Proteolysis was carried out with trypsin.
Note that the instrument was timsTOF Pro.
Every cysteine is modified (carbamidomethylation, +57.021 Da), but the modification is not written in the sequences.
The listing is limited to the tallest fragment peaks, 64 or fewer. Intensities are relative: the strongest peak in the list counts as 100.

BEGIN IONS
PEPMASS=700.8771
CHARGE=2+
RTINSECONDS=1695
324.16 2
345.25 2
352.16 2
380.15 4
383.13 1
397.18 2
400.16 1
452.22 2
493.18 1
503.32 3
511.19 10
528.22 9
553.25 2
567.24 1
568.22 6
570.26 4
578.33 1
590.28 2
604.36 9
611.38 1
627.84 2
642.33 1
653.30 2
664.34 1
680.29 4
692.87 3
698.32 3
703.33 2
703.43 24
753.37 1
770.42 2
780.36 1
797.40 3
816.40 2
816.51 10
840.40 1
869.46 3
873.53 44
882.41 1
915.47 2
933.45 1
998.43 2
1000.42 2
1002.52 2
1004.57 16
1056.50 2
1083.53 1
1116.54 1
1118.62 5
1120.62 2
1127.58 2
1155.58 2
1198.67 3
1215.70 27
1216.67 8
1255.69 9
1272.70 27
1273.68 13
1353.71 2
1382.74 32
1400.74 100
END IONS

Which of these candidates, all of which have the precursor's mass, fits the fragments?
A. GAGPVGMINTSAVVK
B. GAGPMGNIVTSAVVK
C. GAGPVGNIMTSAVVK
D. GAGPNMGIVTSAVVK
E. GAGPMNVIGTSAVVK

The answer is D.

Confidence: high
Fragment ions: precursor (1400.74); y(9) (873.53); y(12) (1215.70); y(13) (1272.70); y(7) (703.43); y(10) (1004.57); b(6)-NH3 (511.19); y(8) (816.51); y(6) (604.36); b(6) (528.22); y(13)-NH3 (1255.69); b(7)-NH3 (568.22); y(11) (1118.62); b(5)-NH3 (380.15); y(12)-NH3 (1198.67); y(5) (503.32); b(8) (698.32); b(9) (797.40); b(13) (1155.58); y(13)-H2O++ (627.84); y(3) (345.25); a(13) (1127.58); b(5) (397.18); b(12) (1056.50); int(GPNM) (400.16); b(9)-NH3 (780.36); b(7)-H2O (567.24)